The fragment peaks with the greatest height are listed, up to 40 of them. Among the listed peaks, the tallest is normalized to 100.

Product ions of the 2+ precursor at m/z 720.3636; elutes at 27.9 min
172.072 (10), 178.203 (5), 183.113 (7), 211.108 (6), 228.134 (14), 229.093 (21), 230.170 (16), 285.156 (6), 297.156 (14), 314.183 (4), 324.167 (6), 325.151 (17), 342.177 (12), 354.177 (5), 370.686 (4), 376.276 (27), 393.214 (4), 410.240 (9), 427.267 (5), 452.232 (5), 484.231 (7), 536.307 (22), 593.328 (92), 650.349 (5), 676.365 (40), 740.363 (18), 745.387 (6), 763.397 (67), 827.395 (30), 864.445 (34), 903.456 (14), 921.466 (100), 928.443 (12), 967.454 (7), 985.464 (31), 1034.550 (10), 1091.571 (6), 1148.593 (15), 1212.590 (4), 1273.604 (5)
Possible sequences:
1. LNGGLGTSM[+15.9949]GC[+57.0215]K[+229.1629] | near certain, 99%
Monoisotopic mass: 1438.7111 Da
Precursor mass error: +1.1 ppm
Explained intensity: 88%
Cleavages seen: 10 of 11
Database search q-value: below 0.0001
Protein's organism: Mus musculus
Measured neutral mass: 1438.713 Da
Order taken from the database: L1-N2
Peak identities:
172.072 10 int NG
178.203 5 n/a
183.113 7 n/a
211.108 6 b2-NH3+
228.134 14 b2+
229.093 21 int NGG
230.170 16 cleaved tag
285.156 6 b3+
297.156 14 n/a
314.183 4 a4+
324.167 6 b4-H2O+
325.151 17 b4-NH3+
342.177 12 b4+
354.177 5 n/a
370.686 4 n/a
376.276 27 y1+
393.214 4 n/a
410.240 9 n/a
427.267 5 n/a
452.232 5 n/a
484.231 7 y7-H2O++
536.307 22 y2+
593.328 92 y3+
650.349 5 n/a
676.365 40 y4-CH4SO+
740.363 18 y4+
745.387 6 n/a
763.397 67 y5-CH4SO+
827.395 30 y5+
864.445 34 y6-CH4SO+
903.456 14 n/a
921.466 100 y7-CH4SO+
928.443 12 y6+
967.454 7 y7-H2O+
985.464 31 y7+
1034.550 10 y8-CH4SO+
1091.571 6 y9-CH4SO+
1148.593 15 y10-CH4SO+
1212.590 4 y10+
1273.604 5 n/a

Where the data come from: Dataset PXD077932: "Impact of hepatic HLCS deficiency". This one is from Mus musculus. Experimental condition: run type: fraction series; material: liver; genotype: Hlcs floxed; time: 24 h fasted; tmt mix: eGFP-injected control and iCre-injected Hlcs liver knockout; fraction: 21. Enzyme used for proteolysis: trypsin. Instrument = Orbitrap Fusion Lumos; fragmentation = HCD.